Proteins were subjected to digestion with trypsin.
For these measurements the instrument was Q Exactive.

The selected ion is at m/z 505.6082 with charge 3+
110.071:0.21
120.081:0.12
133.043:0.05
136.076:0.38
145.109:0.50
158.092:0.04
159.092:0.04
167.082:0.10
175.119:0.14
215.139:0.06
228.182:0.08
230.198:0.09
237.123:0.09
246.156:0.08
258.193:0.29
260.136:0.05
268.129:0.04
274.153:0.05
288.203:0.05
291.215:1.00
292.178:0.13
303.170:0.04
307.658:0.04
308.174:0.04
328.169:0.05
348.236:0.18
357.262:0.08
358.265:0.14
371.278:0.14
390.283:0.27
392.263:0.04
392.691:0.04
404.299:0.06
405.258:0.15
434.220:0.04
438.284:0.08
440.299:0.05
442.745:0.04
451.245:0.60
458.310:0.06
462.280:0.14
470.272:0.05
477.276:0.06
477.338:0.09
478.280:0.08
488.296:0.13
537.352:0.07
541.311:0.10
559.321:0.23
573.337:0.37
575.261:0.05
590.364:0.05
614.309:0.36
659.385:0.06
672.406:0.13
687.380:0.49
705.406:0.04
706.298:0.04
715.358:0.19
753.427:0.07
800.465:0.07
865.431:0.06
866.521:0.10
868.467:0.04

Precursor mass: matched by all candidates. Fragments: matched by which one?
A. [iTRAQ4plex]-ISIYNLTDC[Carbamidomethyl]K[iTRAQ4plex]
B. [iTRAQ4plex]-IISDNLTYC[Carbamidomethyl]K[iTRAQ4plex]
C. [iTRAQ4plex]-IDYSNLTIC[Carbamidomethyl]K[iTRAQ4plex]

B, which is [iTRAQ4plex]-IISDNLTYC[Carbamidomethyl]K[iTRAQ4plex]. The counts of b and y ions that match are 4 for A, 11 for B and 3 for C.

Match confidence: 0.99
Fragment annotation: 133.043 -> imm(C(cam)), 136.076 -> imm(Y), 145.109 -> whole tag, 215.139 -> int LT, 230.198 -> a1, 258.193 -> b1, 291.215 -> y1, 307.658 -> y3++, 371.278 -> b2, 434.220 -> y2-NH3, 440.299 -> b3-H2O, 451.245 -> y2, 458.310 -> b3, 573.337 -> b4, 614.309 -> y3, 659.385 -> a5, 687.380 -> b5, 715.358 -> y4, 800.465 -> b6